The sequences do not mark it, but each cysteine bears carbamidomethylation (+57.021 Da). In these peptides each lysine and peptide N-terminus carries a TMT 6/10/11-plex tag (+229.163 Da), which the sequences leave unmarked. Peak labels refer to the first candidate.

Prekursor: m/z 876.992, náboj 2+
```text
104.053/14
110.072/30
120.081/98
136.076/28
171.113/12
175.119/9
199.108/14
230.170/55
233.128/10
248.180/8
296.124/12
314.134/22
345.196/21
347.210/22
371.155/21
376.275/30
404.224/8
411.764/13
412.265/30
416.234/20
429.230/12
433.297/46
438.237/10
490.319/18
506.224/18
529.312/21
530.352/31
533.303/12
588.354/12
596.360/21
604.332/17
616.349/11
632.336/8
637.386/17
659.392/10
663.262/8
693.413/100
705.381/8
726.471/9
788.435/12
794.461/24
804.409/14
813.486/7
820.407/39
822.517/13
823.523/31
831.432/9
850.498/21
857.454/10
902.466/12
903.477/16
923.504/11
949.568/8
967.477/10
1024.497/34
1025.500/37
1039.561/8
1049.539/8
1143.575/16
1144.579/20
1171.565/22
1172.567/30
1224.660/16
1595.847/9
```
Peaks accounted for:
  376.275 y1
  433.297 y2
  490.319 y3
  637.386 y4
  850.498 y7
  949.568 y8
  1224.660 y11
  345.196 b1
  416.234 b2
  529.312 b3
  616.349 b4
  804.409 b6
  903.477 b7
  588.354 a4
  104.053 immonium M
  120.081 immonium F
  230.170 tag ion
Top hit: DAISGMVGGVFGGK
Probability: 99%
Modified residues: only the fixed ones | Theoretical neutral mass: 1751.9646 Da | Explained intensity: 34% | Bond coverage: 10 of 13 | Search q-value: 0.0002 | Measured neutral mass: 1751.969 Da
Likely interfering peptide: TMAATDFGFPTDGYETPYGK/3 at m/z 876.43, with y3 596.360, b4 604.332, y4 693.413, b5 705.381, y5 794.461, b6 820.407, y6 923.504, b7 967.477, b8 1024.497, b9 1171.565

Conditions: The sample comes from Oceanidesulfovibrio marinus. Recorded for this sample: run type: fraction series; strain: CS1; material: cells. Digestion of the proteins employed trypsin. Acquisition: HCD on Q Exactive Plus.